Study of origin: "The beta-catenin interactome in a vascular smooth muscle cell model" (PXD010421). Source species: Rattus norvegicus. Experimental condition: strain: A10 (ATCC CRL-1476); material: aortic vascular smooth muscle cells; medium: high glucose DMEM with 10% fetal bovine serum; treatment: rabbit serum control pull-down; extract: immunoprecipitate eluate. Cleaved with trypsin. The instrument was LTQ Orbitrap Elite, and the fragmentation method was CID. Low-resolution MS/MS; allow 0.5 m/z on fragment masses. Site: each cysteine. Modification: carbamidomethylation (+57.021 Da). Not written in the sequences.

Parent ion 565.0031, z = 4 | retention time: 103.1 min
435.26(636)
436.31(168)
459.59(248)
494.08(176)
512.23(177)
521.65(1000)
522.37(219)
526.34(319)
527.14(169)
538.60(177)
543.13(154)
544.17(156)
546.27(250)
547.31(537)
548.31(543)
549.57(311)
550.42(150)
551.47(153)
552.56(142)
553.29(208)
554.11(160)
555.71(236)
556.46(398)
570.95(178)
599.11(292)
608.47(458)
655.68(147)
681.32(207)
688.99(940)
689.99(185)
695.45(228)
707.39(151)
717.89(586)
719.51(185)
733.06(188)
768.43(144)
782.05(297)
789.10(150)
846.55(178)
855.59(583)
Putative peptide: HDELADSLPCAEGEFIFLR and a calcium ion in place of two protons (+37.947 Da), position not fixed by the fragments (confidence 0.40)
Neutral mass: 2255.983 Da
Fragment matches:
- 435.26: y3
- 436.31: y3 isotope
- 548.31: y4
- 681.32: b6
- 688.99: y11^2 or b12^2
- 695.45: y5
- 768.43: b7
- 782.05: b14^2
- 789.10: y13^2
- 846.55: y14^2 or b15-H2O^2
- 855.59: b15^2